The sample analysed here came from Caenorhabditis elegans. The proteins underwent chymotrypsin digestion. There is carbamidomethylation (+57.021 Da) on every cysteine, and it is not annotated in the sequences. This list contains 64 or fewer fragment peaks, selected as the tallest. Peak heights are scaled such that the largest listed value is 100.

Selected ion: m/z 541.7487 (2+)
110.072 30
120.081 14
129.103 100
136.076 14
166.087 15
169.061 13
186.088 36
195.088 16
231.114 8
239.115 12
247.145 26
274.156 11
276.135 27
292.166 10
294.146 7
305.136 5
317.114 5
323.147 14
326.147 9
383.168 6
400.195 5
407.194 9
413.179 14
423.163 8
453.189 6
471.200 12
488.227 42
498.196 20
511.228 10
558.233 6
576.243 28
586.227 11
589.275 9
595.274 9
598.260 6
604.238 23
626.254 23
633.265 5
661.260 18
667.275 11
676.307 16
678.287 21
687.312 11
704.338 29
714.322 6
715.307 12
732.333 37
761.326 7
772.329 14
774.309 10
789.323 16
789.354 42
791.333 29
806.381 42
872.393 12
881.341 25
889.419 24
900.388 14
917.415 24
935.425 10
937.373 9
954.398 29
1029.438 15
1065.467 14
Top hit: KYDSTHGQF
Estimated probability: 0.99
Modified residues: none | Precursor mass error: -0.0 ppm | Share of listed intensity explained: 48% | Observed mass: 1081.483 Da | Stretches of unproven order: none
Explained peaks:
| m/z | ion |
|---|---|
| 789.354 | b7+ |
| 488.227 | y4+ |
| 732.333 | b6+ |
| 110.072 | immonium H |
| 704.338 | a6+ |
| 954.398 | y8+ |
| 791.333 | y7+ |
| 276.135 | y2-H2O+ |
| 889.419 | a8+ |
| 917.415 | b8+ |
| 676.307 | y6+ |
| 166.087 | y1+ |
| 900.388 | b8-NH3+ |
| 772.329 | b7-NH3+ |
| 323.147 | int. HGQ |
| 136.076 | immonium Y |
| 120.081 | immonium F |
| 715.307 | b6-NH3+ |
| 471.200 | y4-NH3+ |
| 274.156 | b2-H2O+ |
| 774.309 | y7-NH3+ |
| 292.166 | b2+ |
| 407.194 | b3+ |
| 937.373 | y8-NH3+ |
| 595.274 | b5+ |
| 326.147 | int. STH |
| 589.275 | y5+ |
| 294.146 | y2+ |
| 714.322 | b6-H2O+ |
| 383.168 | int. STHG |